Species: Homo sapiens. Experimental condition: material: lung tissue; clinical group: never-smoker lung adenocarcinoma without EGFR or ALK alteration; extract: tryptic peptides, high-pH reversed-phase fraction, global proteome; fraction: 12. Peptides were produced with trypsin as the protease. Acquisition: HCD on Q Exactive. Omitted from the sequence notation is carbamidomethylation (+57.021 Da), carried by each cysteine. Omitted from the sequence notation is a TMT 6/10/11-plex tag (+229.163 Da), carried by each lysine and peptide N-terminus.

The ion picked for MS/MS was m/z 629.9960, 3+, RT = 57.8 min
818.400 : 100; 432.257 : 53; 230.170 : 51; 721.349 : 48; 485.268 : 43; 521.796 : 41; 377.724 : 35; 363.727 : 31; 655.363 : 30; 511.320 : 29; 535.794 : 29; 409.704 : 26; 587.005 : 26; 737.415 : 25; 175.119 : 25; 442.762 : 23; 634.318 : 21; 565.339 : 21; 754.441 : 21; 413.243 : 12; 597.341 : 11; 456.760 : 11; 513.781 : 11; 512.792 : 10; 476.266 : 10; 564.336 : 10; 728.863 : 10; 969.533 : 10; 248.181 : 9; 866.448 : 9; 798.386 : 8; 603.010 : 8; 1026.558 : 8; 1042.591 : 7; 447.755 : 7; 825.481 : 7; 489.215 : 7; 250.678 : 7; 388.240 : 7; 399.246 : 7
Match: RAAPEASGTPSSDAVSR
Confidence: 0.99
Other possibilities: n/a
Formula: C74[13C]4H131N24[15N]O29
Calculated monoisotopic mass: 1886.9649 Da
Precursor error: +0.7 ppm
Matched intensity: 66%
Cleavages seen: 9 of 16
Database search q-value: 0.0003
Order not shown by the fragments: R1-E5, S12-D13, A14-S16
Fragment matches: 175.12: y1, 432.26: y4, 634.32: y6, 721.35: y7, 818.40: y8, 409.70: y8++, 754.44: b5, 377.72: b5++, 825.48: b6, 413.24: b6++, 456.76: b7++, 969.53: b8, 485.27: b8++, 535.79: b9++, 728.86: b13++, 511.32: b3-NH3, 737.42: b5-NH3, 447.76: b7-H2O++, 476.27: b8-H2O++, 230.17: tag ion